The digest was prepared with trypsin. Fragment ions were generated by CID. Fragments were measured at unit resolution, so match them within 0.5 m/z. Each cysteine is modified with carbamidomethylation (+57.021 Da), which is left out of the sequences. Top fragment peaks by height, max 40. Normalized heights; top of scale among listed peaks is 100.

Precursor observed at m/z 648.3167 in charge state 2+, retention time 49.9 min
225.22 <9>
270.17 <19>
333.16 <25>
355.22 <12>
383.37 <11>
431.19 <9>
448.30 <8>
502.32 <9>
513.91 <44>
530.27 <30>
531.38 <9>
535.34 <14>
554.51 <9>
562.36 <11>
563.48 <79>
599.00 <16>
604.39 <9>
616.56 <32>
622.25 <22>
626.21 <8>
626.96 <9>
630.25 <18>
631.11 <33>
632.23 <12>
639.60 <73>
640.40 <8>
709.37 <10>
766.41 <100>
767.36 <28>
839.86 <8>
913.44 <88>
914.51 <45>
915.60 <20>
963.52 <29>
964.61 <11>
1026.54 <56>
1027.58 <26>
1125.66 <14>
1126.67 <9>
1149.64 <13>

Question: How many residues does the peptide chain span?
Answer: The peptide has 12 residues.

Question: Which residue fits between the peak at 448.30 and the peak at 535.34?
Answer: The separation is 87.04, consistent with serine (S) at residue mass 87.03.

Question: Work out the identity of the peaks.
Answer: y2 +WK 333.16 | y3 +D 448.30 | y4 +S 535.34 | y5 +S 622.25 | y6 +S 709.37 | y7 +G 766.41 | y8 +M(ox) 913.44 | y9 +I 1026.54 | y9^2 513.91 | y10 +V 1125.66 | y10^2 563.48 | y11^2 +A 599.00 | b3 +VAV 270.17 | b4 +I 383.37 | b5 +M(ox) 530.27 | b10 963.52 | b11 +W 1149.64 | y3-NH3 431.19 | y5-H2O 604.39 | y10-H2O^2 554.51 | a5 502.32 | y6^2 or a4 355.22 | parent-H2O^2 639.60 | b5 iso1 531.38 | y7 iso1 767.36 | y8 iso1 914.51 | b10 iso1 964.61 | y9 iso1 1027.58 | y10 iso1 1126.67

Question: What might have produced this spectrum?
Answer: VAVIM(ox)GSSSDWK - confident, 99%

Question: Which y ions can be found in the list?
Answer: y2, y3, y4, y5, y6, y7, y8, y9, y10 and y11.

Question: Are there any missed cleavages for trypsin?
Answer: No missed cleavages.

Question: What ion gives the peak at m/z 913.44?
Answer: m/z 913.44: y8, the last 8 residues (MGSSSDWK), charge 1+.